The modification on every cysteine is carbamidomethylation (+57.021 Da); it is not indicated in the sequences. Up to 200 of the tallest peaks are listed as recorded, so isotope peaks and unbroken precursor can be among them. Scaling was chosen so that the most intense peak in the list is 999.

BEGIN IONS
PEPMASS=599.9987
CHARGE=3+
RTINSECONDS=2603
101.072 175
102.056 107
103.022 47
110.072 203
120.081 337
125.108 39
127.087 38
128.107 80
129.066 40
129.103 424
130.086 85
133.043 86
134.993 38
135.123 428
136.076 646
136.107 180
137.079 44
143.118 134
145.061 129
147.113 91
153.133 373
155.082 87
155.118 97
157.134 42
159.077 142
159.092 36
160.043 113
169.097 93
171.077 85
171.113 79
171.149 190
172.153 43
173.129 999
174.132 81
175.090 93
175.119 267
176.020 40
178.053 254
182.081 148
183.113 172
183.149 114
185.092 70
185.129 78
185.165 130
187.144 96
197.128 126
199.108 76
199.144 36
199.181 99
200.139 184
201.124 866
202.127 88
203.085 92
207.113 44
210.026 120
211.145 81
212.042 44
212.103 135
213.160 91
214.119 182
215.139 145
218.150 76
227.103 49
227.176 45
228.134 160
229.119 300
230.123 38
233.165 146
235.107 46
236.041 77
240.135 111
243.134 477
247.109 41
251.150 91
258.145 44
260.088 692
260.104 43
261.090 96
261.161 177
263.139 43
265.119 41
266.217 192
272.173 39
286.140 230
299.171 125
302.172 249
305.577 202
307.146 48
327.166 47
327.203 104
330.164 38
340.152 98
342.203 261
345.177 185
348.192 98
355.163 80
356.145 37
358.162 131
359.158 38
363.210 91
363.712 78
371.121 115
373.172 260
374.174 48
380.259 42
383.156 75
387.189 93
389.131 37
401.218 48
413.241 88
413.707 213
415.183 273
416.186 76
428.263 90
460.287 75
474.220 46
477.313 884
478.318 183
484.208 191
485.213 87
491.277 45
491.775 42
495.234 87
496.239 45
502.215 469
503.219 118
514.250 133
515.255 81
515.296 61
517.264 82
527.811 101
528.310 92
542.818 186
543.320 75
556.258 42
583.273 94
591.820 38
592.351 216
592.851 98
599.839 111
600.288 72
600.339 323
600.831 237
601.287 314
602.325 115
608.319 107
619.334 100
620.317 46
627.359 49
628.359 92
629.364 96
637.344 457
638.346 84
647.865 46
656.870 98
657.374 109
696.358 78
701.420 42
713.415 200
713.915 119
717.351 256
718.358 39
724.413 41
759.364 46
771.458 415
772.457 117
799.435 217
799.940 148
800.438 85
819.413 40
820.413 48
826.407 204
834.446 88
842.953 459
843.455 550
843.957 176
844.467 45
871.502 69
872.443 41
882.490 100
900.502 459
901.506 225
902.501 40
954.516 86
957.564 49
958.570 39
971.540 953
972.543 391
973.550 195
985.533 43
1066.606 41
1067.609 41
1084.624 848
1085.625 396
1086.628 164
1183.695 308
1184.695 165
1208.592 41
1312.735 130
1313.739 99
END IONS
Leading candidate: ISGDLEVLAEK[Label:13C(6)]CPNLK[Label:13C(6)] 99%
Formula: C65[13C]12H132N20O26S
Calculated monoisotopic mass: 1796.9745 Da
Intensity explained: 60%
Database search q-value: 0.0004
Neutral mass: 1796.974 Da
Identified fragments:
mz,ion
102.06,imm E
133.04,imm C(cam)
135.12,y1-H2O+
136.11,y1-NH3+
145.06,int(SG)
153.13,y1+
157.13,int(LA-CO)
173.13,a2+
174.13,a2+ isotope
183.11,b2-H2O+
185.13,int(LA)
185.17,int(VL-CO)
200.14,int(NL-CO)
201.12,b2+
202.13,b2+ isotope
212.10,int(PN)
213.16,int(VL)
215.14,int(LE-CO)
228.13,int(NL)
229.12,int(DL)
230.12,int(DL) isotope
240.14,b3-H2O+
243.13,int(LE)
258.15,b3+
260.09,int(SGD)
261.09,int(SGD) isotope
266.22,y2+
286.14,int(GDL)
340.15,int(DLE-H2O)
342.20,int(LEV)
345.18,a4+
355.16,b4-H2O+
358.16,int(DLE)
359.16,int(DLE) isotope
373.17,b4+
374.17,b4+ isotope
380.26,y3+
413.24,int(EVLA)
415.18,int(GDLE)
416.19,int(GDLE) isotope
460.29,y4-NH3+
477.31,y4+
478.32,y4+ isotope
485.21,int(CPNL)
495.23,int(AEK[Label:13C(6)]C)
496.24,int(AEK[Label:13C(6)]C) isotope
542.82,y9++
543.32,y9++ isotope
592.35,y10++
592.85,y10++ isotope
620.32,y5-NH3+
637.34,y5+
638.35,y5+ isotope
647.87,y11-H2O++
656.87,y11++
657.37,y11++ isotope
696.36,b7-H2O+
713.42,y12++
713.92,y12++ isotope
771.46,y6+
772.46,y6+ isotope
799.44,y14++
799.94,y14++ isotope
800.44,y14++ 2nd isotope
834.45,y15-NH3++
842.95,y15++
843.46,y15++ isotope
843.96,y15++ 2nd isotope
844.47,y15++ 3rd isotope
882.49,y7-H2O+
900.50,y7+
901.51,y7+ isotope
902.50,y7+ 2nd isotope
954.52,y8-NH3+
971.54,y8+
972.54,y8+ isotope
973.55,y8+ 2nd isotope
1066.61,y9-H2O+
1067.61,y9-H2O+ isotope
1084.62,y9+
1085.63,y9+ isotope
1086.63,y9+ 2nd isotope
1183.70,y10+
1184.70,y10+ isotope
1312.74,y11+
1313.74,y11+ isotope

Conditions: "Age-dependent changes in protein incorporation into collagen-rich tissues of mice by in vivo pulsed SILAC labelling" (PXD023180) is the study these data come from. The specimen is from Mus musculus. Proteolysis was carried out with trypsin. Tandem mass spectra were obtained by HCD.